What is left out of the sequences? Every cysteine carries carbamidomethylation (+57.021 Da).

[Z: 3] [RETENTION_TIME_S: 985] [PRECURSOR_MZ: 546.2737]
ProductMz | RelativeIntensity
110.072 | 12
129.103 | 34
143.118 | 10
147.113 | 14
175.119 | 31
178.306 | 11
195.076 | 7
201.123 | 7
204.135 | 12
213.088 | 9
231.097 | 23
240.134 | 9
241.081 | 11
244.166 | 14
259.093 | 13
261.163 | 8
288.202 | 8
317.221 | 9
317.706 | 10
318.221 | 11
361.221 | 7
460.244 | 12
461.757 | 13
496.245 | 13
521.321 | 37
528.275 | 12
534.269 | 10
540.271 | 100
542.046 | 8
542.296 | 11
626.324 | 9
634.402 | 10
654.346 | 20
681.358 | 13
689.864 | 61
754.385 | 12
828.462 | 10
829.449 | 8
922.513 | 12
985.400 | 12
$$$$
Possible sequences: {"EEAGGRDGGSSLGFK(me)R": "85%", "another sequence or form": "15%"}
Modifications: methylation on K15; Elemental formula: C67H109N23O25; Error: +1.7 ppm; Bond coverage: 8 of 15; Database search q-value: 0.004; Source protein: Insulin receptor (INSR, P06213); Location: 1338-1353; Precursor neutral mass: 1635.799 Da; Order taken from the database: G4-D7, G8-S10, G13-K15
Fragment ions: precursor-H2O(3+) (540.271), y14(2+) (689.864), y4 (521.321), y1 (175.119), a2 (231.097), y13(2+) (654.346), y9(2+) (461.757), b2 (259.093), y9 (922.513), y15(2+) (754.385), y14(3+) (460.244), b11-H2O (985.400), b2-H2O (241.081), y5(2+) (317.706), y5 (634.402), y4(2+) (261.163), int(SL) (201.123), y6(2+) (361.221)

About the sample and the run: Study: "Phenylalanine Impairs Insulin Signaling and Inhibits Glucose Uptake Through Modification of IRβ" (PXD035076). Sample species: Homo sapiens. Experimental condition: strain: HepG2; material: cells; genotype: ectopic expression of FLAG-tagged insulin receptor; extract: anti-FLAG immunoprecipitation of insulin receptor, on-bead trypsin digest. The digesting enzyme was trypsin. Run on Orbitrap Fusion Lumos, fragmented with HCD.